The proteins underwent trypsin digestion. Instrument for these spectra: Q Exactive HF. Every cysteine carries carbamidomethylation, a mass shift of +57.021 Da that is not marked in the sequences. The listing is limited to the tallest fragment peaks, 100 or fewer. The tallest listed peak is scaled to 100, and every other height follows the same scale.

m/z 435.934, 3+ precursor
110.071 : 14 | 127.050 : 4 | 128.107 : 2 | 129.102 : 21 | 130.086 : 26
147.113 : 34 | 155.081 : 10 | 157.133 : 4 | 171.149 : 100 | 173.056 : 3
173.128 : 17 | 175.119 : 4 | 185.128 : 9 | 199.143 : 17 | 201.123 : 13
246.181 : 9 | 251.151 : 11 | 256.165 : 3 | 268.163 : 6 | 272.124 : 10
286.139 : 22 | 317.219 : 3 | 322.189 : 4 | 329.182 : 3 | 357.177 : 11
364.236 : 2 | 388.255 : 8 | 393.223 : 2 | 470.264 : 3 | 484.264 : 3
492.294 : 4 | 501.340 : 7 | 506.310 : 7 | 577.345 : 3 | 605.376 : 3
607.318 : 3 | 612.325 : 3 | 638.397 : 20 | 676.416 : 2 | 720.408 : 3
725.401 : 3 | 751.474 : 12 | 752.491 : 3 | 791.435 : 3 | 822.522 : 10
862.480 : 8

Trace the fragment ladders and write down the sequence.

The 3+ precursor ion, m/z 435.934, has neutral mass 1304.780 Da.

y-ion series, C-terminus onward, starting at 19.018 (water plus a proton):
y1 147.113: +128.095 = K
y2 246.181: +99.068 = V
y3 317.219: +71.038 = A
y4 388.255: +71.036 = A
y5 501.340: +113.085 = L/I
y6 638.397: +137.057 = H
y7 751.474: +113.077 = L/I
y8 822.522: +71.048 = A
Beyond the last y ion, up to the whole peptide (MH+): 483.27 = a gap of unknown composition

b series, N-terminal end first, starting from the mass of a proton (1.007):
b2 199.143: +198.136 = maybe V + V
b3 256.165: +57.022 = G

Across the two ladders, b 256.165 to the complement of y 822.522: 228.11 = a gap, perhaps D + L/I, or E + V, or M + P

That gives {198.136}G{228.11}ALHLAAVK; these steps do not settle the rest. I and L are not distinguished.

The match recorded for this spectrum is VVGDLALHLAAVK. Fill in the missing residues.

The gap of 198.136 is VV, calculated 198.137.
The gap of 228.11 is DL, calculated 228.111.
Whole peptide: calculated 1304.782 Da, measured 1304.780.

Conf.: 0.99
Ions assigned: 147.113 -> y1, 246.181 -> y2, 317.219 -> y3, 388.255 -> y4, 501.340 -> y5, 638.397 -> y6, 751.474 -> y7, 822.522 -> y8, 199.143 -> b2, 256.165 -> b3, 129.102 -> y1-H2O, 130.086 -> y1-NH3, 171.149 -> a2, 157.133 -> internal LA-CO, 173.056 -> internal GD, 185.128 -> internal LA, 251.151 -> internal LH, 272.124 -> internal VGD, 286.139 -> internal GDL, 322.189 -> internal ALH, 357.177 -> internal GDLA, 364.236 -> internal LHL, 393.223 -> internal HLAA, 110.071 -> Imm-H